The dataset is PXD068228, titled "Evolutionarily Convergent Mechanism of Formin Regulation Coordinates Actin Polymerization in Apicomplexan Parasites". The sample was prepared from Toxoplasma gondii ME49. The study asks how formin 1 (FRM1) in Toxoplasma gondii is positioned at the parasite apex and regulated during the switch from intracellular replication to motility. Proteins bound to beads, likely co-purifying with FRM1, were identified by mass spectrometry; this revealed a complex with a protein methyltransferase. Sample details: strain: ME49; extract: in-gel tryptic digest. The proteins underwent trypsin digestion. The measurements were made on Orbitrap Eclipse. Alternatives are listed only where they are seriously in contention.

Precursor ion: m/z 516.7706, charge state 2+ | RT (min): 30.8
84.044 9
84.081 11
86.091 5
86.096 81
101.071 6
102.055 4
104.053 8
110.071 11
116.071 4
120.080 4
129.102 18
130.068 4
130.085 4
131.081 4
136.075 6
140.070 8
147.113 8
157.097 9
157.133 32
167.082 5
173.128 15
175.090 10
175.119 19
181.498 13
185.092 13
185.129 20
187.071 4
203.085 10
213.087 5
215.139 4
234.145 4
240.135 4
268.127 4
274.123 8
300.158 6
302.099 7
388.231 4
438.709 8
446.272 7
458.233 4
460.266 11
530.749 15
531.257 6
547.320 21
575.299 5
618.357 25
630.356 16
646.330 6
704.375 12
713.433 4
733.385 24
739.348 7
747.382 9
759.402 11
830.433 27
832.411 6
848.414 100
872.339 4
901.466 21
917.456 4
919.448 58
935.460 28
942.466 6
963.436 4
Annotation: imm. L/I (86.096), a2 (157.133), y1 (175.119), b2 (185.129), internal-AD (187.071), b3 (300.158), internal-ADD (302.099), y4 (446.272), y5 (547.320), y6 (618.357), y7 (733.385), y8 (848.414), y9 (919.448)
What it could be: {"IADDATSALR": 0.99}
Modified residues: none
Molecular formula: C42H73N13O17
Monoisotopic mass: 1031.5247 Da
Precursor error: +1.8 ppm
Share of listed intensity explained: 48%
Cleavages seen: 7 of 9
Protein's organism: Toxoplasma gondii
Measured neutral mass: 1031.527 Da
Order not shown by the fragments: S7-L9
Another precursor seems to contribute: MAAELEAAAR, charge 2, m/z 516.76; its peaks: b2 (203.085), b3 (274.123), y4 (388.231), y6 (630.356), y7 (759.402), y8 (830.433)